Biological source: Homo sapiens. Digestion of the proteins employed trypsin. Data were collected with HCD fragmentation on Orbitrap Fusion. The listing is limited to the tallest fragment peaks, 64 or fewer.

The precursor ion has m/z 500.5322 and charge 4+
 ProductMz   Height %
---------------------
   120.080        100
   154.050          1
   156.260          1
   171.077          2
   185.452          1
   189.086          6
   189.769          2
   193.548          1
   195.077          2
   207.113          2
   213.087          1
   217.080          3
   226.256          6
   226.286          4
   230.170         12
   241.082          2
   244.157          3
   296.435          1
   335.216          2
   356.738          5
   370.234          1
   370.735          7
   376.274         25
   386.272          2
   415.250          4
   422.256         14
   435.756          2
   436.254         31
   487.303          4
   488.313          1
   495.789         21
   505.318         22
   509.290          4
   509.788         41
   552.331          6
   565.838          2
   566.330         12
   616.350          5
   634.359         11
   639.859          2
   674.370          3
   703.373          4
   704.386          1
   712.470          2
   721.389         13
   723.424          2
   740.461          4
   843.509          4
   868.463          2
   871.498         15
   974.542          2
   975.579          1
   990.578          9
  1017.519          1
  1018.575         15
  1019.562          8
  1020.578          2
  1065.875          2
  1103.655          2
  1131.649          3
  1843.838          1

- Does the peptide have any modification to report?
  Yes. To report: a TMT 6/10/11-plex tag on the N-terminus and a TMT 6/10/11-plex tag on K13.

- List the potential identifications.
  (tmt)-RPVSAMFIFSEEK(tmt) (confident)

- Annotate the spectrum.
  {"y1": 376.274, "y2": 505.318, "y3": 634.359, "y4": 721.389, "y5": 868.463, "b1": 386.272, "b4(2+)": 335.216, "b5": 740.461, "b5(2+)": 370.735, "b6": 871.498, "b6(2+)": 436.254, "b7": 1018.575, "b7(2+)": 509.788, "b8": 1131.649, "b8(2+)": 566.330, "b9(2+)": 639.859, "y2-18": 487.303, "y2-18(2+)": 244.157, "y3-18": 616.350, "y4-18": 703.373, "b5-17": 723.424, "b10-18(2+)": 674.370, "a5": 712.470, "a6": 843.509, "a7": 990.578, "a8": 1103.655, "internal SE-28": 189.086, "internal SE": 217.080, "Imm-F": 120.080, "whole tag": 230.170}